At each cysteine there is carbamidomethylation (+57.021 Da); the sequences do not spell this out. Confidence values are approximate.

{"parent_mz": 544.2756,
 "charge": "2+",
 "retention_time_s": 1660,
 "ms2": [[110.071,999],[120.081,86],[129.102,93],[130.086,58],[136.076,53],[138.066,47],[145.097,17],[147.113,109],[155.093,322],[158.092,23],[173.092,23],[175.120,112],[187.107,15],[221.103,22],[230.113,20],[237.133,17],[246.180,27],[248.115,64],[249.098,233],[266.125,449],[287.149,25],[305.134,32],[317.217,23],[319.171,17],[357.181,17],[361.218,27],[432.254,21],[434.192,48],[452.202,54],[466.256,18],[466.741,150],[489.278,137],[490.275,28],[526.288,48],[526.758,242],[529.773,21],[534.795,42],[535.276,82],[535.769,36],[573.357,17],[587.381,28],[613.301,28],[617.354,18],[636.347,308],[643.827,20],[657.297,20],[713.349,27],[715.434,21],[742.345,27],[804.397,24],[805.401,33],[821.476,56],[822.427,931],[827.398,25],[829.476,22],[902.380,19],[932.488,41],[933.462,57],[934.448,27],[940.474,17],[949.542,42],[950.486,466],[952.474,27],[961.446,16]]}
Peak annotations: 175.12 y1; 361.22 y3; 432.25 y4; 489.28 y5; 636.35 y6; 822.43 y7; 950.49 y8; 266.13 b2; 452.20 b3; 158.09 y1-NH3; 805.40 y7-NH3; 933.46 y8-NH3; 466.74 y8-H2O 2+; 248.12 b2-H2O; 249.10 b2-NH3; 434.19 b3-H2O; 535.28 precursor-H2O 2+; 535.77 precursor-NH3 2+; 187.11 int(SV); 110.07 imm H; 120.08 imm F
First choice: HQWFGASVR - 99%
PTMs: none | Formula: C50H70N16O12 | Calculated mass: 1086.5359 Da | Mass error: +0.7 ppm | Matched intensity: 70% | Species: Mus musculus | Peptide ends: one end was not made by the enzyme | Order taken from the database: S7-V8

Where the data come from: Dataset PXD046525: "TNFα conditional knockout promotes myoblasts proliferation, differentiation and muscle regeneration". The sample was obtained from Mus musculus. Recorded for this sample: material: primary myoblasts; genotype: floxed control (Tnf flox); time: 2 days differentiation; extract: cytoplasmic protein fraction. Proteins were cut into peptides with trypsin. Peptides were fragmented with HCD and the spectra were recorded on Orbitrap Exploris 480.